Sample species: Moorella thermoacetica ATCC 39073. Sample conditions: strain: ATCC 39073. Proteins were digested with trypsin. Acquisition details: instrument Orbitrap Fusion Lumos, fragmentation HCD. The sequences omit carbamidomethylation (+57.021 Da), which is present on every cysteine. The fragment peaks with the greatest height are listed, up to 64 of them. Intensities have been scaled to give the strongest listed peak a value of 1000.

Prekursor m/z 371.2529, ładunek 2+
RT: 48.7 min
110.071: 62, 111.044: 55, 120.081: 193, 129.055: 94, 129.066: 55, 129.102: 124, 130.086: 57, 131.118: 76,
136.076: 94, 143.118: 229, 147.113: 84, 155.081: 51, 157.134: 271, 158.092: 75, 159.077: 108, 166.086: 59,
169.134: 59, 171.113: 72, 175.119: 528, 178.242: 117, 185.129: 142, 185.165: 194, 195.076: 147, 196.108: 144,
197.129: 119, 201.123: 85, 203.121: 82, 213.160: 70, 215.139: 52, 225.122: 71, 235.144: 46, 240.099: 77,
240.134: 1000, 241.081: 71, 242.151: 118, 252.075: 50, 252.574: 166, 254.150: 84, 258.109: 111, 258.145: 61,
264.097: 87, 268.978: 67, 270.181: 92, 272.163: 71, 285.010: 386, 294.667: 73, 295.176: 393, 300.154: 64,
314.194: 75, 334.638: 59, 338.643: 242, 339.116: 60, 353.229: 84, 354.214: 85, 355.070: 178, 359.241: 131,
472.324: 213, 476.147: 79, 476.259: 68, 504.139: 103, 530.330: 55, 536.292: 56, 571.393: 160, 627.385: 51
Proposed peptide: GLVLLAR [0.45]; or GIVLLAR [0.45]
I/L variants: identical fragment masses.
Labelled peaks (best match): 143.118 a2 | 158.092 y1-NH3 | 171.113 b2 | 175.119 y1 | 270.181 b3 | 359.241 y3 | 472.324 y4 | 571.393 y5